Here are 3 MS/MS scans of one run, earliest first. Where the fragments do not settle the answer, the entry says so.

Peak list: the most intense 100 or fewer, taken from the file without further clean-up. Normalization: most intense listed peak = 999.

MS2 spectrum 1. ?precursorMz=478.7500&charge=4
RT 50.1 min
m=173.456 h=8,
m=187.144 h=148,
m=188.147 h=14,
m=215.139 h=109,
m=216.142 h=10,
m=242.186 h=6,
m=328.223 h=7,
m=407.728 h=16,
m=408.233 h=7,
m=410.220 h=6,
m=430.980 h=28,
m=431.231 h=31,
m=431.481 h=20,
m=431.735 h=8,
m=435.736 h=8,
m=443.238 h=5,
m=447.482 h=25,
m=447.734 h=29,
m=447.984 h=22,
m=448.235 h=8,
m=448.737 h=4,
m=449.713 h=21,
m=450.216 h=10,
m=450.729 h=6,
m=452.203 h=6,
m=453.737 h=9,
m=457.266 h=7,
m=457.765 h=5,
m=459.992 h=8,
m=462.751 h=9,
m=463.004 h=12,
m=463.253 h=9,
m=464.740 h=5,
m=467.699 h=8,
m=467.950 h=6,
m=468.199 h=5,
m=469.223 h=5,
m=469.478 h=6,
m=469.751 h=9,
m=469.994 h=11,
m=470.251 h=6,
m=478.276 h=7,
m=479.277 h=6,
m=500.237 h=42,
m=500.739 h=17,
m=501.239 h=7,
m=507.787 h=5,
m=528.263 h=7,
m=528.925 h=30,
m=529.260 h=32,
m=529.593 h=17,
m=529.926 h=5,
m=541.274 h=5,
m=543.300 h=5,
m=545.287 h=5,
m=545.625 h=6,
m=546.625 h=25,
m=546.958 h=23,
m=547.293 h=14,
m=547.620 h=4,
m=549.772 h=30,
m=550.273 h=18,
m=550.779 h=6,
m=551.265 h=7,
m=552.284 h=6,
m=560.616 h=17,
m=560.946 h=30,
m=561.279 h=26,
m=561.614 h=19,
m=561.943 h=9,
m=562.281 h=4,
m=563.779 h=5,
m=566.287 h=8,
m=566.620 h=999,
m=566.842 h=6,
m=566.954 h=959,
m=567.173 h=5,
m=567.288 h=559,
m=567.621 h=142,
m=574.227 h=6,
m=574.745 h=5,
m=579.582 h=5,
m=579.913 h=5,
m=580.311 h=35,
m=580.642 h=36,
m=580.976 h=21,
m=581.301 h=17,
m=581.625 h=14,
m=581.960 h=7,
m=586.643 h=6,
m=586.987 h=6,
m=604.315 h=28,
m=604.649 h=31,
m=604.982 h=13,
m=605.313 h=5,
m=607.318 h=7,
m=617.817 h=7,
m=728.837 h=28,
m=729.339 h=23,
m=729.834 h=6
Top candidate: TLLKPNM[Oxidation]VTPGHAC[Carbamidomethyl]TQK
Confidence: 90%
Runners-up: none close
Matched intensity: 83%
Annotated peaks: 187.144 a2, 188.147 a2 iso1, 215.139 b2, 216.142 b2 iso1, 242.186 internal-LK, 328.223 b3, 407.728 b7²⁺, 408.233 b7²⁺ iso1, 449.713 y8²⁺, 450.216 y8²⁺ iso1, 457.266 b8²⁺, 457.765 b8²⁺ iso1, 462.751 precursor-CH4SO⁴⁺, 463.004 precursor-CH4SO⁴⁺ iso1, 463.253 precursor-CH4SO⁴⁺ iso2, 500.237 y9²⁺, 500.739 y9²⁺ iso1, 501.239 y9²⁺ iso2, 507.787 b9²⁺, 528.925 y14³⁺, 529.260 y14³⁺ iso1, 529.593 y14³⁺ iso2, 529.926 y14³⁺ iso3, 549.772 y10²⁺, 550.273 y10²⁺ iso1, 550.779 y10²⁺ iso2, 566.620 y15³⁺, 566.954 y15³⁺ iso1, 567.288 y15³⁺ iso2, 567.621 y15³⁺ iso3, 604.315 y16³⁺, 604.649 y16³⁺ iso1, 604.982 y16³⁺ iso2, 605.313 y16³⁺ iso3, 728.837 y13²⁺, 729.339 y13²⁺ iso1, 729.834 y13²⁺ iso2

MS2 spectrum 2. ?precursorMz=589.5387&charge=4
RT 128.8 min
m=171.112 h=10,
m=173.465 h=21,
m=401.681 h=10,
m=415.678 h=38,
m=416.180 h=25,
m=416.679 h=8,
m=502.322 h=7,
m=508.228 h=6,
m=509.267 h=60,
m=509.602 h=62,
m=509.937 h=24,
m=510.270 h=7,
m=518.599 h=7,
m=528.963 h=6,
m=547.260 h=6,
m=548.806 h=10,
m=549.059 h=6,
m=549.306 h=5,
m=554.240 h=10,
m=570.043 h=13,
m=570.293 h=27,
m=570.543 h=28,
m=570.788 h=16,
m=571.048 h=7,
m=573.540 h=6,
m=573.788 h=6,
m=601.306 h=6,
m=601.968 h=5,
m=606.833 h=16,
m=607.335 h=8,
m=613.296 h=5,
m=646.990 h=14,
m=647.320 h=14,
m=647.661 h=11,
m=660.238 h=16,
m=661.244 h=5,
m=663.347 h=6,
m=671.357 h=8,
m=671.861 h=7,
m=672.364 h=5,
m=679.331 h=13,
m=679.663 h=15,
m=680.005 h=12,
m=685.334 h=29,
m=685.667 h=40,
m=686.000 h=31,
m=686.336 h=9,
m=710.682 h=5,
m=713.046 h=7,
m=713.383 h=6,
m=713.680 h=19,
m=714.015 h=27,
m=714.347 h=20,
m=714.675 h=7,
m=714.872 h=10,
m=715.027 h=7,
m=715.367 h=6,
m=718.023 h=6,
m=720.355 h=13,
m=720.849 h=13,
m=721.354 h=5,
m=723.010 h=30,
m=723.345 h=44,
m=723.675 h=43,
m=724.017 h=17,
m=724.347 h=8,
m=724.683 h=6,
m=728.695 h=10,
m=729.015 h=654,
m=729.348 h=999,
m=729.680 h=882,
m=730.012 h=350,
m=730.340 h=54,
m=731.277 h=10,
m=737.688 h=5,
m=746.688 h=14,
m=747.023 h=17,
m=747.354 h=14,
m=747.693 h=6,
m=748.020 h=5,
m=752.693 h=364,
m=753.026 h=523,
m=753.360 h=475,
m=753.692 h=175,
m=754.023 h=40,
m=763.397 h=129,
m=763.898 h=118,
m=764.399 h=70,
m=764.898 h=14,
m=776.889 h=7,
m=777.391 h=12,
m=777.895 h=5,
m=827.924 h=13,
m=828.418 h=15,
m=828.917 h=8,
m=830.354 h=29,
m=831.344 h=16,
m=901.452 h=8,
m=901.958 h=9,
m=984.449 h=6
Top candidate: VAMS[Formyl]HFEPSEYIRYDLLEK
Confidence: 30%
Runners-up: [Formyl]-VAMSHFEPSEYIRYDLLEK, probability 5%
Annotated peaks for the first candidate: 171.112 b2, 415.678 b7²⁺, 416.180 b7²⁺ iso1, 416.679 b7²⁺ iso2, 502.322 y4, 509.267 y12³⁺, 509.602 y12³⁺ iso1, 509.937 y12³⁺ iso2, 510.270 y12³⁺ iso3, 554.240 b5, 601.306 y14³⁺, 606.833 y9²⁺, 607.335 y9²⁺ iso1, 646.990 y15³⁺, 647.320 y15³⁺ iso1, 671.357 y10²⁺, 671.861 y10²⁺ iso1, 672.364 y10²⁺ iso2, 685.334 y16³⁺, 685.667 y16³⁺ iso1, 686.000 y16³⁺ iso2, 686.336 y16³⁺ iso3, 714.872 y11²⁺, 729.015 y17³⁺, 729.348 y17³⁺ iso1, 729.680 y17³⁺ iso2, 730.012 y17³⁺ iso3, 752.693 y18³⁺, 753.026 y18³⁺ iso1, 753.360 y18³⁺ iso2, 753.692 y18³⁺ iso3, 763.397 y12²⁺, 763.898 y12²⁺ iso1, 764.399 y12²⁺ iso2, 764.898 y12²⁺ iso3, 827.924 y13²⁺, 828.418 y13²⁺ iso1, 828.917 y13²⁺ iso2, 830.354 b7, 901.452 y14²⁺, 901.958 y14²⁺ iso1

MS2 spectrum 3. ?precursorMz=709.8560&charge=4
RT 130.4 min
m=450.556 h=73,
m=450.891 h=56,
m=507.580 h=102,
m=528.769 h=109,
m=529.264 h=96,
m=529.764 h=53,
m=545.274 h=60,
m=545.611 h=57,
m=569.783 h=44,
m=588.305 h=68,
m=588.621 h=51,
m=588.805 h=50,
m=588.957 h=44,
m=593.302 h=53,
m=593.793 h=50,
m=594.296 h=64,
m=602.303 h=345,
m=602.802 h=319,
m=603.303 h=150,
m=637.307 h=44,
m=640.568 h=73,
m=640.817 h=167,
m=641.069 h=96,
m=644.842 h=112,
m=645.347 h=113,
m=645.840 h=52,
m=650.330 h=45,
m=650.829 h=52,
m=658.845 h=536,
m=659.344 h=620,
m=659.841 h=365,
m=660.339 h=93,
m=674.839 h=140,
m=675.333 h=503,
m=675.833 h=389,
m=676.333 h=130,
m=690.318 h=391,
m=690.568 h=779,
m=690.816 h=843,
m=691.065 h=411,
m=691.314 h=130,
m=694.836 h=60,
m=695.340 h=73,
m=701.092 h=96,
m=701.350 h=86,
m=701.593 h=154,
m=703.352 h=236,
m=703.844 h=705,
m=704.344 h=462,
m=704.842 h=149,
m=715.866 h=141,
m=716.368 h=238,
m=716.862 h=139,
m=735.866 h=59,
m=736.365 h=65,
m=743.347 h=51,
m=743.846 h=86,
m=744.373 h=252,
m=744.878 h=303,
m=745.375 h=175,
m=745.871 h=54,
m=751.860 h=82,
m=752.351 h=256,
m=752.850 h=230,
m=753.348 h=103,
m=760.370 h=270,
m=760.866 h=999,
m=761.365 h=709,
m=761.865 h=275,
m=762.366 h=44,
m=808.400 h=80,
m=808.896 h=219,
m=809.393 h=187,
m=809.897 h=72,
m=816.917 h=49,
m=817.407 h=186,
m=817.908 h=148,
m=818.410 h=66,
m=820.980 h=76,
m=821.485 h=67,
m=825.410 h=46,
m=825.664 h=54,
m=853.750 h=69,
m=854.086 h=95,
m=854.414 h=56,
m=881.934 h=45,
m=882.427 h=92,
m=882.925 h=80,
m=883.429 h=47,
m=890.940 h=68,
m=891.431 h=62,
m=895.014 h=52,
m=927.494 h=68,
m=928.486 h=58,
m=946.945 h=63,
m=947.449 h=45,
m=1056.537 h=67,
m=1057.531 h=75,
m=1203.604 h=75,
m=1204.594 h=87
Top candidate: TNRLAELEEFINGPNN[Deamidated]AHIQQVGDR
Confidence: 70%
Runners-up: TNRLAELEEFIN[Deamidated]GPNNAHIQQVGDR, probability 10%; TNRLAELEEFINGPN[Deamidated]NAHIQQVGDR, probability 5%
Annotated peaks for the first candidate: 450.556 y12³⁺, 450.891 y12³⁺ iso1, 507.580 y14³⁺, 528.769 b9²⁺, 545.274 y15³⁺, 545.611 y15³⁺ iso1, 569.783 y10²⁺, 593.302 b10-H2O²⁺, 593.793 b10-NH3²⁺, 594.296 y16³⁺, 602.303 b10²⁺, 602.802 b10²⁺ iso1, 603.303 b10²⁺ iso2, 637.307 y17³⁺, 650.330 b11-NH3²⁺, 650.829 b11-NH3²⁺ iso1, 658.845 b11²⁺, 659.344 b11²⁺ iso1, 659.841 b11²⁺ iso2, 660.339 b11²⁺ iso3, 675.333 y12²⁺, 675.833 y12²⁺ iso1, 676.333 y12²⁺ iso2, 694.836 y13-H2O²⁺, 695.340 y13-NH3²⁺, 703.844 y13²⁺, 704.344 y13²⁺ iso1, 704.842 y13²⁺ iso2, 715.866 b12²⁺, 716.368 b12²⁺ iso1, 735.866 b13-NH3²⁺, 736.365 b13-NH3²⁺ iso1, 744.373 b13²⁺, 744.878 b13²⁺ iso1, 745.375 b13²⁺ iso2, 745.871 b13²⁺ iso3, 751.860 y14-H2O²⁺, 752.351 y14-NH3²⁺, 752.850 y14-NH3²⁺ iso1, 753.348 y14-NH3²⁺ iso2, 760.866 y14²⁺, 761.365 y14²⁺ iso1, 761.865 y14²⁺ iso2, 762.366 y14²⁺ iso3, 808.400 y15-H2O²⁺, 808.896 y15-NH3²⁺, 809.393 y15-NH3²⁺ iso1, 809.897 y15-NH3²⁺ iso2, 817.407 y15²⁺, 817.908 y15²⁺ iso1, 818.410 y15²⁺ iso2, 881.934 y16-H2O²⁺, 882.427 y16-NH3²⁺, 882.925 y16-NH3²⁺ iso1, 883.429 y16-NH3²⁺ iso2, 890.940 y16²⁺, 927.494 b8, 946.945 y17-NH3²⁺, 947.449 y17-NH3²⁺ iso1, 1056.537 b9, 1057.531 b9 iso1, 1203.604 b10

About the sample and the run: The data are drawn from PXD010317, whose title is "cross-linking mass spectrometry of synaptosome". The analysed material came from Mus musculus. Protease: trypsin. The fragmentation method was CID, and the measurements were made on LTQ Orbitrap Elite.